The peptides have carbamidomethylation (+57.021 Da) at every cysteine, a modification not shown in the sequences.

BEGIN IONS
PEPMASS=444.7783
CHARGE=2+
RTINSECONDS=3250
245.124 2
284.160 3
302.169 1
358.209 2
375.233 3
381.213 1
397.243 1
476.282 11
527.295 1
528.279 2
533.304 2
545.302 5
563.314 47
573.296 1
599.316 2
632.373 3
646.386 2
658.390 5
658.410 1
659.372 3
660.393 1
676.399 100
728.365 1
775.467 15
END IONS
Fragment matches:
y3: 375.233
y4: 476.282
y5: 563.314
y6: 676.399
y7: 775.467
y2-NH3: 245.124
y3-NH3: 358.209
y5-H2O: 545.302
y6-H2O: 658.390
y6-NH3: 659.372
internal LST-H2O: 284.160
internal LST: 302.169
Possible identities:
#1 LVLSTISR, secure, 99%
Mods: none; Chemical formula: C39H73N11O12; Precursor error: -2.2 ppm; Intensity explained: 91%; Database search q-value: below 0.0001; Protein match: Ubiquinone biosynthesis O-methyltransferase, mitochondrial (coq3, O74421); Residues: 180-187; Organism: Schizosaccharomyces pombe

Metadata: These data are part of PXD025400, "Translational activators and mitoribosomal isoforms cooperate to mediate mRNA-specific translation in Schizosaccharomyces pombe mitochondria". Sampled organism(s): Schizosaccharomyces pombe 927. The peptides come from proteins digested with trypsin. Mass spectrometer: timsTOF Pro.